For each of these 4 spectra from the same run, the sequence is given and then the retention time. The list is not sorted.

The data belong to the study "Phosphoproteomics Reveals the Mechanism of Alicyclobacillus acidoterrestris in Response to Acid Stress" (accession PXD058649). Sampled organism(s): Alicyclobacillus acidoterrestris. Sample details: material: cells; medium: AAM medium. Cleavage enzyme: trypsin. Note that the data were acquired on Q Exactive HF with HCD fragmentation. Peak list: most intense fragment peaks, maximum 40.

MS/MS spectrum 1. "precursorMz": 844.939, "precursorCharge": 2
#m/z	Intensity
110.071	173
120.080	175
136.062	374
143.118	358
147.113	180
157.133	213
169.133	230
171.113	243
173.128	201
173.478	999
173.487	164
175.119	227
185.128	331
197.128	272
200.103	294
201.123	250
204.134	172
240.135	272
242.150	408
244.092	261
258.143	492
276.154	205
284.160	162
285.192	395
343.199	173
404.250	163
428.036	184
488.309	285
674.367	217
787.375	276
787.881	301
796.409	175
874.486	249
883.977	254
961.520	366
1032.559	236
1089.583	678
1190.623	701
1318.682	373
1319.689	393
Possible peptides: {"LAGEGATGASSIADLVEK": "99%"}
Labelled peaks:
- y12+, 1190.62
- y11+, 1089.58
- y2-H2O+, 258.14
- b3+, 242.15
- y14+ iso1, 1319.69
- y14+, 1318.68
- y9+, 961.52
- b2+, 185.13
- y4+, 488.31
- internal-GEG, 244.09
- internal-SI, 201.12
- y8+, 874.49
- y10+, 1032.56
- y6+, 674.37
- a2+, 157.13
- y2+, 276.15
- internal-SI-CO, 173.13
- y1+, 147.11
Elution time: 43.9 minutes

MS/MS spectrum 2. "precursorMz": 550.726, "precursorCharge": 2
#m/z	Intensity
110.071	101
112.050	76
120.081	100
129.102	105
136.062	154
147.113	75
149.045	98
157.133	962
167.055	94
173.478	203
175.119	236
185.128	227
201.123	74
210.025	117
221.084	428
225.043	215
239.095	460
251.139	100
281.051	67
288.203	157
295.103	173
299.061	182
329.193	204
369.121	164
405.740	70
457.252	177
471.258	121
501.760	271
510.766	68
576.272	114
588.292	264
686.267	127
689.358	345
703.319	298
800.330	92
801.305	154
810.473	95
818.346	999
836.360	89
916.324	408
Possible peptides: {"ALDDMQAT(ph)R": "99%"}
Labelled peaks:
- y7-H3PO4+, 818.35
- a2+, 157.13
- y7+, 916.32
- y6-H3PO4+, 703.32
- y5-H3PO4+, 588.29
- y1+, 175.12
- b2+, 185.13
- y3-H3PO4+, 329.19
- y4-H3PO4+, 457.25
- y5+, 686.27
Elution time: 26.2 minutes

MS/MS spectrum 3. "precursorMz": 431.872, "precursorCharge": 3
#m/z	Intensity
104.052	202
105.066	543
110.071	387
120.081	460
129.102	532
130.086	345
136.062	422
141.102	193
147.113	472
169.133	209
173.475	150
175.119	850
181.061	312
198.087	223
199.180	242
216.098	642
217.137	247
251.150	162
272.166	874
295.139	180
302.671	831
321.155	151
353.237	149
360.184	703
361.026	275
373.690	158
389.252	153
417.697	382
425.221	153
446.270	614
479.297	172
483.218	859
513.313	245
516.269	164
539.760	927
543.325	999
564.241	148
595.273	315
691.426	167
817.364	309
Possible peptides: {"SQIMDDAAMRR": "99%"}
Labelled peaks:
- y9++, 539.76
- y8++, 483.22
- y1+, 175.12
- y5++, 302.67
- y6++, 360.18
- b2+, 216.10
- y7++, 417.70
- y10-NH3++, 595.27
- y7-NH3+, 817.36
- b2-H2O+, 198.09
- immonium M, 104.05
- y4-NH3+, 516.27
Elution time: 24.3 minutes

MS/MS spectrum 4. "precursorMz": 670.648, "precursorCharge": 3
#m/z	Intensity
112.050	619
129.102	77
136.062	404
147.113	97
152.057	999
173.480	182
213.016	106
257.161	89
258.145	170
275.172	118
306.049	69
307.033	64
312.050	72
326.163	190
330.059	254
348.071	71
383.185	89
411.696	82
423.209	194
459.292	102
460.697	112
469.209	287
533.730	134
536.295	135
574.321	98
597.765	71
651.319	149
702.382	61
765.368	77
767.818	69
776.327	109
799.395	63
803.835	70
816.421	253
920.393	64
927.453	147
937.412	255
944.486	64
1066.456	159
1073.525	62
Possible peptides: {"REHLDNGDEQNQDAIQK": "99%"}
Labelled peaks:
- b8++, 469.21
- b8+, 937.41
- y7+, 816.42
- b3+, 423.21
- b5++, 326.16
- y2-NH3+, 258.15
- b9+, 1066.46
- b5+, 651.32
- y8-NH3+, 927.45
- b4+, 536.30
- b9++, 533.73
- y2+, 275.17
- b8-NH3++, 460.70
- b13++, 776.33
- y4+, 459.29
- y5+, 574.32
- y1+, 147.11
- b6++, 383.19
- y2-H2O+, 257.16
- b7++, 411.70
- b6+, 765.37
- y1-H2O+, 129.10
- b10++, 597.77
- b13-NH3++, 767.82
- b8-NH3+, 920.39
- y8+, 944.49
- y7-NH3+, 799.40
- y9+, 1073.53
- y6+, 702.38
Elution time: 14.3 minutes